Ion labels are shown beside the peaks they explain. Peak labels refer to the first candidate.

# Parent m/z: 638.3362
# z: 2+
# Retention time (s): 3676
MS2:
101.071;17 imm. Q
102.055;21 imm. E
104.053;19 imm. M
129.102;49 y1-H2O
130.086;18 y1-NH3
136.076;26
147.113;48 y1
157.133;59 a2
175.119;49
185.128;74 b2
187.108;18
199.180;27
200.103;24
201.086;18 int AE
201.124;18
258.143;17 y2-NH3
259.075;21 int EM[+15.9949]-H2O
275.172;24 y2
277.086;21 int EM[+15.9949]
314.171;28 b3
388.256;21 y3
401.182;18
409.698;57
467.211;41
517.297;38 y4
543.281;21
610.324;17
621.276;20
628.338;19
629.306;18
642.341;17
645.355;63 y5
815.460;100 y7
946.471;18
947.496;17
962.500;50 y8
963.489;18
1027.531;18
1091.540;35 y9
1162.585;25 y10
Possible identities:
1. LAEM[+15.9949]GIQELQK, high, 99%
Molecular formula: C54H94N14O19S; Precursor mass error: +3.0 ppm; Share of listed intensity explained: 62%; Bonds covered: 9 of 10; Precursor neutral mass: 1274.658 Da

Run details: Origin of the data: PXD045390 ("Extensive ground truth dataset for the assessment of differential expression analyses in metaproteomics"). FASP (pure cultures, matrix 1) or S-Trap (matrices 2, 3) lysis and tryptic digestion, C18 desalting; peptides mixed at defined ratios; 1 µg on 75 cm C18 nanoLC, 140 min gradient, Orbitrap Exploris 480 DDA top15. Peptides were produced with trypsin as the protease. MS2 spectra: HCD, acquired on Orbitrap Exploris 480.